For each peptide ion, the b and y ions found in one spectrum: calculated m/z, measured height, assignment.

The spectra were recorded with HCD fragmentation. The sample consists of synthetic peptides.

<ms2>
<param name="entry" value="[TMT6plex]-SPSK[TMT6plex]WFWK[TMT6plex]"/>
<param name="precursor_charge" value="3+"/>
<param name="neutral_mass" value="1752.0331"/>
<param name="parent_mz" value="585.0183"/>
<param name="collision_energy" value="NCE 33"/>
<mz_array>317.202 376.276 429.776 501.287 522.816 562.355 596.350 626.884 670.400 689.390 709.423 718.926 895.503</mz_array>
<intensity_array>65 31 26 3 34 46 48 5 5 11 26 100 10</intensity_array>
<annotation>"b1" "y1" "b4^2" "b3" "b5^2" "y2" "b6^2" "y5^2" "y6^2" "b7^2" "y3" "y7^2" "y4"</annotation>
</ms2>

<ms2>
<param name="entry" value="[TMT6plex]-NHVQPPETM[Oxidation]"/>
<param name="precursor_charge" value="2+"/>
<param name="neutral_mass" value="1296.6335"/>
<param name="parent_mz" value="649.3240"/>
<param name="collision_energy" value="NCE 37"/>
<mz_array>166.053 267.101 344.213 354.703 403.230 481.272 493.196 516.277 580.340 590.249 708.399 805.452 1031.547</mz_array>
<intensity_array>17 19 17 23 4 67 13 1 71 52 100 2 3</intensity_array>
<annotation>"y1" "y2" "b1" "b4^2" "b5^2" "b2" "y4" "b7^2" "b3" "y5" "b4" "b5" "b7"</annotation>
</ms2>

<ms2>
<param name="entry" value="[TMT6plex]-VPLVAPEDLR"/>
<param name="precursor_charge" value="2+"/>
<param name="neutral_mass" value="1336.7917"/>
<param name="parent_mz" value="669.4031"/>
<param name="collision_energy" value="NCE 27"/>
<mz_array>175.119 288.203 329.239 403.230 426.291 505.287 539.375 629.325 638.444 700.362 709.481 799.431 912.515 935.576 1009.568 1050.603 1163.687</mz_array>
<intensity_array>5 81 84 3 1 3 3 4 8 4 12 3 1 3 100 52 2</intensity_array>
<annotation>"y1" "y2" "b1" "y3" "b2" "y9^2" "b3" "y5" "b4" "y6" "b5" "y7" "y8" "b7" "y9" "b8" "b9"</annotation>
</ms2>

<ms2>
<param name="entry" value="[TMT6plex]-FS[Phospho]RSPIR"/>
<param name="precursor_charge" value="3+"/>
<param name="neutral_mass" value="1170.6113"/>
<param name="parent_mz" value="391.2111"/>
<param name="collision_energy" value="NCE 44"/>
<mz_array>175.119 193.132 288.203 314.698 377.239 385.256 472.288</mz_array>
<intensity_array>100 17 29 3 12 52 29</intensity_array>
<annotation>"y1" "y3^2" "y2" "y5^2" "b1" "y3" "y4"</annotation>
</ms2>

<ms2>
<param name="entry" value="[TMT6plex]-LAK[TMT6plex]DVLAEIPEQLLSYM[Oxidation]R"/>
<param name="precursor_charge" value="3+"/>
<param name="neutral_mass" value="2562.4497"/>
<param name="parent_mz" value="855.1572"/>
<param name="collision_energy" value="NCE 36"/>
<mz_array>175.119 343.254 386.278 414.291 443.792 493.326 549.868 572.250 576.790 585.387 649.908 685.334 706.450 771.549 798.418 819.498 883.527 886.576 926.476 940.069 985.645 996.611 1055.519 1098.729 1152.572 1169.766 1265.656 1298.808 1394.698 1411.892 1465.736</mz_array>
<intensity_array>5 4 2 2 44 18 26 3 3 30 100 2 38 1 2 4 4 4 3 3 3 2 2 4 15 4 2 13 1 8 1</intensity_array>
<annotation>"y1" "b1" "b3^2" "b2" "b4^2" "b5^2" "b6^2" "y4" "y9^2" "b7^2" "b8^2" "y5" "b9^2" "b3" "y6" "b11^2" "b12^2" "b4" "y7" "b13^2" "b5" "b14^2" "y8" "b6" "y9" "b7" "y10" "b8" "y11" "b9" "y12"</annotation>
</ms2>

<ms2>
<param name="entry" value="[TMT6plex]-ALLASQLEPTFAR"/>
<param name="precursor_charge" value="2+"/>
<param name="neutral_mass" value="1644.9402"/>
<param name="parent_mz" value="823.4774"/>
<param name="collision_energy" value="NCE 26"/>
<mz_array>175.119 246.156 301.207 393.224 414.291 527.375 591.325 598.413 685.445 720.367 813.503 833.452 926.587 961.510 1048.542 1055.630 1119.579 1232.663 1253.730 1345.747 1471.836</mz_array>
<intensity_array>22 4 42 5 49 56 97 47 14 21 23 14 25 10 39 100 54 35 5 30 11</intensity_array>
<annotation>"y1" "y2" "b1" "y3" "b2" "b3" "y5" "b4" "b5" "y6" "b6" "y7" "b7" "y8" "y9" "b8" "y10" "y11" "b10" "y12" "b12"</annotation>
</ms2>

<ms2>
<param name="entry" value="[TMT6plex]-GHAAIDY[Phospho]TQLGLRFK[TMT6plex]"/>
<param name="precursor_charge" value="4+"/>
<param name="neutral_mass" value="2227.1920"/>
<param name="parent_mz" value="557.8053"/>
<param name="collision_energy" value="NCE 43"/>
<mz_array>212.629 248.147 283.666 287.192 340.226 376.276 396.768 397.722 424.251 481.821 495.288 519.236 523.344 545.850 566.325 596.374 679.409 717.889 775.402 794.436 831.945 849.551 867.463 962.635</mz_array>
<intensity_array>85 80 36 16 2 15 3 12 100 10 33 2 11 9 28 11 2 11 16 2 4 2 1 1</intensity_array>
<annotation>"b2^2" "b3^2" "b4^2" "b1" "y3^2" "y1" "y4^2" "b6^2" "b2" "y6^2" "b3" "b7^2" "y2" "y7^2" "b4" "y8^2" "b5" "y9^2" "y10^2" "b6" "y11^2" "y5" "y12^2" "y6"</annotation>
</ms2>

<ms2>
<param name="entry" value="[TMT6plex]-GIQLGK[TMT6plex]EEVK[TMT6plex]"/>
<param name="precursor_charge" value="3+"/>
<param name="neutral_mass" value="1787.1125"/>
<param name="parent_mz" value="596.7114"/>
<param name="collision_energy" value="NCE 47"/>
<mz_array>287.192 376.276 400.276 475.344 528.334 574.358 592.874 604.387 641.418 657.395 694.929 698.440 733.429</mz_array>
<intensity_array>86 65 60 33 100 9 13 21 21 16 9 18 22</intensity_array>
<annotation>"b1" "y1" "b2" "y2" "b3" "y6^2" "b7^2" "y3" "b4" "b8^2" "y8^2" "b5" "y4"</annotation>
</ms2>

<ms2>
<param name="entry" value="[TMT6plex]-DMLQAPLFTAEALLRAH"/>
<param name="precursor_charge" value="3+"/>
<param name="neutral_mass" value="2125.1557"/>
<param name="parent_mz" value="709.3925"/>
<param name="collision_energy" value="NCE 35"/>
<mz_array>156.077 227.114 305.195 340.714 345.197 383.215 405.235 440.754 476.238 491.277 496.299 564.812 589.322 609.383 669.880 680.420 717.380 788.417 809.463 880.500 885.470 950.532 981.548 986.050 998.554 1128.616 1145.623 1241.700 1338.753</mz_array>
<intensity_array>19 5 1 1 8 9 2 3 16 3 14 3 29 16 3 28 53 100 30 27 4 4 31 1 22 18 5 4 5</intensity_array>
<annotation>"y1" "y2" "y5^2" "y6^2" "b1" "y3" "y7^2" "y8^2" "b2" "y9^2" "y4" "y10^2" "b3" "y5" "y12^2" "y6" "b4" "b5" "y7" "y8" "b6" "b15^2" "y9" "b16^2" "b7" "y10" "b8" "y11" "y12"</annotation>
</ms2>

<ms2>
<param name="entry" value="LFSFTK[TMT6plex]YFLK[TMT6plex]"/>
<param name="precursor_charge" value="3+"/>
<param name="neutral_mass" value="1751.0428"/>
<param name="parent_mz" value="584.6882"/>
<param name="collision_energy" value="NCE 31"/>
<mz_array>261.160 348.192 376.276 489.360 558.818 578.878 629.402 636.428 702.936 746.452 799.492 819.987 1116.629</mz_array>
<intensity_array>18 7 27 48 2 20 30 32 19 100 33 13 2</intensity_array>
<annotation>"b2" "b3" "y1" "y2" "b7^2" "y5^2" "y6^2" "y3" "y7^2" "y8^2" "y4" "y9^2" "b7"</annotation>
</ms2>

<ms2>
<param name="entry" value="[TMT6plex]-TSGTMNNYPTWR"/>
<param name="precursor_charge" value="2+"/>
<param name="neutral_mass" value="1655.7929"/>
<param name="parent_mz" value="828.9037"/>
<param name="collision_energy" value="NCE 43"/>
<mz_array>175.119 331.218 361.198 418.250 462.246 475.271 559.299 576.319 707.360 722.362 821.402 836.405 935.445 950.448 1081.488 1098.509 1239.557 1326.590 1482.688</mz_array>
<intensity_array>100 48 31 29 6 25 57 74 42 21 60 10 73 7 10 11 8 11 5</intensity_array>
<annotation>"y1" "b1" "y2" "b2" "y3" "b3" "y4" "b4" "b5" "y5" "b6" "y6" "b7" "y7" "y8" "b8" "y10" "y11" "b11"</annotation>
</ms2>

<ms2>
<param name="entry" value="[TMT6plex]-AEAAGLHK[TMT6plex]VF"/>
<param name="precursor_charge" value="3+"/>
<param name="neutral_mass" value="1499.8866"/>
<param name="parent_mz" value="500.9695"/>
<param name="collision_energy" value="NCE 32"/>
<mz_array>166.086 265.155 301.207 380.239 430.250 436.781 440.248 465.292 500.811 536.329 572.324 600.851 618.877 622.413 629.346 742.430 759.471 872.556 879.489 929.577 1000.614</mz_array>
<intensity_array>2 3 2 27 9 2 41 3 7 2 12 2 4 56 92 100 27 1 2 4 1</intensity_array>
<annotation>"y1" "y2" "b1" "y4^2" "b2" "y5^2" "b7^2" "y6^2" "y7^2" "y8^2" "b4" "y9^2" "b8^2" "y3" "b5" "b6" "y4" "y5" "b7" "y6" "y7"</annotation>
</ms2>